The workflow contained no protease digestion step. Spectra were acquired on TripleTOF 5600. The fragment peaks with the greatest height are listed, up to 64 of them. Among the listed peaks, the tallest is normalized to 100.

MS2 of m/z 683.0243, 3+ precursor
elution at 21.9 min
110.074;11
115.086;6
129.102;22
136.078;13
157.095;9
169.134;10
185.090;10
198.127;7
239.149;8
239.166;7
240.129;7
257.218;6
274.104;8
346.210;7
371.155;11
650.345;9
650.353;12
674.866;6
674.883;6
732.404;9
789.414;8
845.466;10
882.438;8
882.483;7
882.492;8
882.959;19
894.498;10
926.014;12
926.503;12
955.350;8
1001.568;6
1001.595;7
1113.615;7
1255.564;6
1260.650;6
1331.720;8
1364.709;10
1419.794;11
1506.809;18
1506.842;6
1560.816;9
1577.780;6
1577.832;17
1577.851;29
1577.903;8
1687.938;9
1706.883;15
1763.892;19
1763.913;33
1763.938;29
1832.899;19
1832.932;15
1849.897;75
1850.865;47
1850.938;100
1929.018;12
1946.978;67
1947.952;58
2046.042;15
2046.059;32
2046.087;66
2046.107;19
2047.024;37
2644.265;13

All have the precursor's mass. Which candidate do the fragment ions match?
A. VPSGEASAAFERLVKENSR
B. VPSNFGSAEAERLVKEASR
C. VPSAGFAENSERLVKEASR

A, peptide VPSGEASAAFERLVKENSR.

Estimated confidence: 99%
Identified fragments: 1850.938 (y17) | 1947.952 (y18) | 1763.913 (y16) | 1506.809 (y13) | 1577.832 (y14) | 1706.883 (y15) | 1832.932 (y17-H2O) | 371.155 (int(PSGE)) | 1419.794 (y12) | 169.134 (a2) | 845.466 (y7) | 732.404 (y6) | 1560.816 (y14-NH3) | 1331.720 (y11-NH3) | 882.438 (y16^2) | 274.104 (int(SGE)) | 789.414 (y14^2) | 1113.615 (y9-NH3) | 1001.595 (y8) | 1260.650 (y10-NH3) | 674.866 (y11^2)